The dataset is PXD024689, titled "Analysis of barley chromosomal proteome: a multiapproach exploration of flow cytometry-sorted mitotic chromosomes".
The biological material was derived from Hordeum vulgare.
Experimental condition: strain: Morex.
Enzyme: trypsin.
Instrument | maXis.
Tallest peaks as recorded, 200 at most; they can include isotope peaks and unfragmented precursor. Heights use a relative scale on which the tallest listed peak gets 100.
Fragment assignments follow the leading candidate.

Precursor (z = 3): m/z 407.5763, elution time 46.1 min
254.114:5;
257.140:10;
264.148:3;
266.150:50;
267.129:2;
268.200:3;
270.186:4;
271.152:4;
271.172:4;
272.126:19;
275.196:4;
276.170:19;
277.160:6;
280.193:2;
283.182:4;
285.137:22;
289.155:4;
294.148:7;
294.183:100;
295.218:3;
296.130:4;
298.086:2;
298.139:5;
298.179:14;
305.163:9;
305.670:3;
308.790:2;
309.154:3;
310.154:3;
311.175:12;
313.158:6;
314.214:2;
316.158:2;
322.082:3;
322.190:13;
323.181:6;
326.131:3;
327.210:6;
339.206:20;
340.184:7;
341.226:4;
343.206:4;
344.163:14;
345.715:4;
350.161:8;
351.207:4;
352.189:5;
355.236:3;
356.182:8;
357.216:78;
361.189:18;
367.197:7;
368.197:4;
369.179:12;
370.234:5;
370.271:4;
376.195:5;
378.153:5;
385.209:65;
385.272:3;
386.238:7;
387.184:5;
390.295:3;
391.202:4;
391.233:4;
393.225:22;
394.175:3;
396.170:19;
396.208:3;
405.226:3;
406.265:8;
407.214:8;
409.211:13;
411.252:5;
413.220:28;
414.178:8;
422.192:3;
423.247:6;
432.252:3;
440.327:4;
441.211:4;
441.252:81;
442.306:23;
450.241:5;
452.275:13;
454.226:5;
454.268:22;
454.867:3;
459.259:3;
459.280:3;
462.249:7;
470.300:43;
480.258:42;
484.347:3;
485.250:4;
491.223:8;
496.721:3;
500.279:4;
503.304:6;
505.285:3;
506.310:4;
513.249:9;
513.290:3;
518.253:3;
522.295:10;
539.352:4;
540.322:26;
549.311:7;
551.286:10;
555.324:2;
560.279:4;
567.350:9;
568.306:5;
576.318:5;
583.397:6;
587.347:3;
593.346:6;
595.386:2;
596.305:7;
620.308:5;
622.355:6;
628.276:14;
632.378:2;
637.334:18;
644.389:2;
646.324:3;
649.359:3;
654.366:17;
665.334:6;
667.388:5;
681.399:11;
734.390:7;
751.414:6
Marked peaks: {"294.183": "y2 +FK", "441.252": "y3 +F", "540.322": "y4 +V", "654.366": "y5 +N", "751.414": "y6 +P", "357.216": "b3 +LKD", "470.300": "b4 +I", "567.350": "b5 +P", "681.399": "b6 +N", "276.170": "y2-H2O", "277.160": "y2-NH3", "637.334": "y5-NH3", "734.390": "y6-NH3", "339.206": "b3-H2O", "340.184": "b3-NH3", "442.306": "a4", "311.175": "int. PNV", "361.189": "int. NVF", "454.268": "int. KDIP"}
Peptide call: LKDIPNVFFK - 99%
Formula: C60H93N13O14; Theoretical neutral mass: 1219.6965 Da; Bonds covered: 6 of 9; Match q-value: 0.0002; Organism: Hordeum vulgare